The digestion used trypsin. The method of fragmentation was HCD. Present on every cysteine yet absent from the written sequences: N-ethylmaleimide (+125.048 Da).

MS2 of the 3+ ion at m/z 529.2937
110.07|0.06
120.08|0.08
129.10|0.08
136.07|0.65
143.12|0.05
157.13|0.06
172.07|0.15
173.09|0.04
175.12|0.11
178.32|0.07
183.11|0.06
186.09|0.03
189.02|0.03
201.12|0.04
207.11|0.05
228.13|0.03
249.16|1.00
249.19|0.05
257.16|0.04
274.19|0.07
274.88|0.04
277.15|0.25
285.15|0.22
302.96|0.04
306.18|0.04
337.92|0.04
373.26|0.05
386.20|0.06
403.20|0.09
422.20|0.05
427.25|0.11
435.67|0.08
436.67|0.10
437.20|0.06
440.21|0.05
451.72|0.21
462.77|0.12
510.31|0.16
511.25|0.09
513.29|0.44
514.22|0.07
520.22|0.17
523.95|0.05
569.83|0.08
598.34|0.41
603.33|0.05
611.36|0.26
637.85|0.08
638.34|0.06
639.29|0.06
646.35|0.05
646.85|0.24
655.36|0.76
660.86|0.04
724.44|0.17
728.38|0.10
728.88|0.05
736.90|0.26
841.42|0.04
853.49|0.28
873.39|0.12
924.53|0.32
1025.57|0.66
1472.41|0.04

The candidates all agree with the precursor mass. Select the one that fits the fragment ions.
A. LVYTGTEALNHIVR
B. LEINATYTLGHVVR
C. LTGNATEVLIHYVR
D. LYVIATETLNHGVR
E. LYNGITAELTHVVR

Choice E, LYNGITAELTHVVR.

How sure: 0.99
Marked peaks: 175.12: y1 +R, 274.19: y2 +V, 373.26: y3 +V, 510.31: y4 +H, 611.36: y5 +T, 306.18: y5^2, 724.44: y6 +L, 853.49: y7 +E, 427.25: y7^2, 924.53: y8 +A, 462.77: y8^2, 1025.57: y9 +T, 513.29: y9^2, 569.83: y10^2 +I, 598.34: y11^2 +G, 655.36: y12^2 +N, 736.90: y13^2 +Y, 277.15: b2 +LY, 257.16: y2-NH3, 646.35: y12-H2O^2, 646.85: y12-NH3^2, 728.38: y13-NH3^2, 249.16: a2, 172.07: int NG, 173.09: int TA, 285.15: int NGI, 386.20: int NGIT, 110.07: imm. H, 136.07: imm. Y